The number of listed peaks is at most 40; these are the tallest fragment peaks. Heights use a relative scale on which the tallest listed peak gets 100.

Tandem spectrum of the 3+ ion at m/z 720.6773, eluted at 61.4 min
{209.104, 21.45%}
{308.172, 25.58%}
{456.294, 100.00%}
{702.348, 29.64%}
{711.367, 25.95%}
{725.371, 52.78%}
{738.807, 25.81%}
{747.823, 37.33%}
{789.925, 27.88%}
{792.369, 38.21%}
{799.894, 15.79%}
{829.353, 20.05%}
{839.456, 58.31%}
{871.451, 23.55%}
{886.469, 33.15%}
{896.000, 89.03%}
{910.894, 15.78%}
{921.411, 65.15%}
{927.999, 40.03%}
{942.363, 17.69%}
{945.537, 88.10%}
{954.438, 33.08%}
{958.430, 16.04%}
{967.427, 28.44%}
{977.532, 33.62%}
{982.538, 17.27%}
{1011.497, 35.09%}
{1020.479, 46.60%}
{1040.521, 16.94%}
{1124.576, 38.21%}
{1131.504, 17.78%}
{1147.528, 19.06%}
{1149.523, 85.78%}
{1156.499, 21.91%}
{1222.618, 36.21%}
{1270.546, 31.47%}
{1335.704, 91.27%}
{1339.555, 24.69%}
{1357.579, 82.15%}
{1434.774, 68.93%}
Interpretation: LLLYYHSNSDNDGQEVHR
Est. probability: 0.99
Error: +3.2 ppm | Matched intensity: 23% | Bond coverage: 9 of 17 | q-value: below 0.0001 | Protein: Transmembrane 9 superfamily member (TGVEG_290940, A0A125YQ71) | Position in protein: 184-201
Fragment ions: 725.37 (y(6)); 747.82 (y(13)(2+)); 829.35 (y(14)(2+)); 910.89 (y(15)(2+)); 954.44 (y(8)); 958.43 (y(16)-H2O(2+)); 967.43 (y(16)(2+)); 1156.50 (y(10)); 1270.55 (y(11)); 1339.56 (y(12)-H2O); 1357.58 (y(12))

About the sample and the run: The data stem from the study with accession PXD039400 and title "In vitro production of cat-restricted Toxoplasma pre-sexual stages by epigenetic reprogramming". Species in the dataset: Homo sapiens and Toxoplasma gondii RH. Experimental condition: strain: RH AP2XII-1 mAID / AP2XI-2 mAID; material: infected human foreskin fibroblast cells; genotype: AP2XII-1 and AP2XI-2 conditional double knockdown (auxin-inducible degron); treatment: indole-3-acetic acid (AP2 depletion); time: 48 h; medium: DMEM with 10% fetal bovine serum. Digestion: trypsin. The instrument in this experiment was Q Exactive HF.